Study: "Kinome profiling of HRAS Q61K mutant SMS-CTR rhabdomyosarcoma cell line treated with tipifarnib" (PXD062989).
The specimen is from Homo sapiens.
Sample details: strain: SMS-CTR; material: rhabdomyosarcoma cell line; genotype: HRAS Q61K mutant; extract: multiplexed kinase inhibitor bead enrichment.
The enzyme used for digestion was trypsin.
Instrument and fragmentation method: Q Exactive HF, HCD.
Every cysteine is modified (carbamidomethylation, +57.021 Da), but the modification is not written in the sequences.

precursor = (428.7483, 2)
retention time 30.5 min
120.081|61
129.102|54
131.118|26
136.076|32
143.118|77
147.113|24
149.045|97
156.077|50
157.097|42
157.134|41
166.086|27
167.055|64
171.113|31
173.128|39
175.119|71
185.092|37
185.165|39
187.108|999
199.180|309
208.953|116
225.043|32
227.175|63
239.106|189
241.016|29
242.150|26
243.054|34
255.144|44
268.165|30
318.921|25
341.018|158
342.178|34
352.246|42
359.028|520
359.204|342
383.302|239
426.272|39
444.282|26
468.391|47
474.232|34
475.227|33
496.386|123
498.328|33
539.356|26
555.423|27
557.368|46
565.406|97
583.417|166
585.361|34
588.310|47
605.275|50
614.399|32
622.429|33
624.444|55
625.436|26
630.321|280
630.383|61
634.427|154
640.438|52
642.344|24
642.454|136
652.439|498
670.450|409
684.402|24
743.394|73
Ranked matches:
  LLGVDPSR - 98%
Monoisotopic mass: 855.4814 Da; Error: +0.7 ppm; Intensity explained: 17%; Cleavages seen: 4 of 7; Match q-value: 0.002; Taxon: Homo sapiens; Measured neutral mass: 855.482 Da; Peptide ends: one end was not made by the enzyme; Order not fixed by the main ion series: G3-V4, P6-S7
Fragment matches: y1+ (175.119), y3+ (359.204), y4+ (474.232), y6+ (630.321), b2+ (227.175), y3-NH3+ (342.178), a2+ (199.180)